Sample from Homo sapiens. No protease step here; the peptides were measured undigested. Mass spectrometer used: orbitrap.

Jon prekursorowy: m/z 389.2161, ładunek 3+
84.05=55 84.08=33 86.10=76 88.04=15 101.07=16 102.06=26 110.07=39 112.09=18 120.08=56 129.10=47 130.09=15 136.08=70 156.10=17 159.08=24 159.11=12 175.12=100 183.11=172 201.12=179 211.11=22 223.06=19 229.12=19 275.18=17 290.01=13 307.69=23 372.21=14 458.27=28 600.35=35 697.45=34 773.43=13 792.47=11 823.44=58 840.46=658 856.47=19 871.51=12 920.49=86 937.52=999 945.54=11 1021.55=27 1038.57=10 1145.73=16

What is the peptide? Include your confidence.
EVPPERPSVR
Estimated probability: 99%
Alternative assignments: none close

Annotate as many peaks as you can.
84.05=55[E-H2O immonium] 84.08=33[none] 86.10=76[none] 88.04=15[none] 101.07=16[none] 102.06=26[a1] 110.07=39[none] 112.09=18[R-NH3 immonium] 120.08=56[none] 129.10=47[none] 130.09=15[none] 136.08=70[none] 156.10=17[none] 159.08=24[none] 159.11=12[none] 175.12=100[y1] 183.11=172[none] 201.12=179[a2] 211.11=22[b2-H2O] 223.06=19[none] 229.12=19[b2] 275.18=17[none] 290.01=13[none] 307.69=23[y5++] 372.21=14[y6++] 458.27=28[y4] 600.35=35[none] 697.45=34[none] 773.43=13[none] 792.47=11[none] 823.44=58[y7-NH3] 840.46=658[y7] 856.47=19[none] 871.51=12[none] 920.49=86[y8-NH3] 937.52=999[y8] 945.54=11[none] 1021.55=27[none] 1038.57=10[none] 1145.73=16[none]

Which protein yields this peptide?
Pleckstrin homology domain-containing family A member 6 (PLEKHA6, Q9Y2H5), residues 25 to 34.

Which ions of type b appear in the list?
b2.

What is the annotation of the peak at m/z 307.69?
For m/z 307.69, the assignment is y5++: the last 5 residues (RPSVR), charge 2+.

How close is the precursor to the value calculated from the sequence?
By calculation the m/z is 389.2157, which means an error of +1.2 ppm.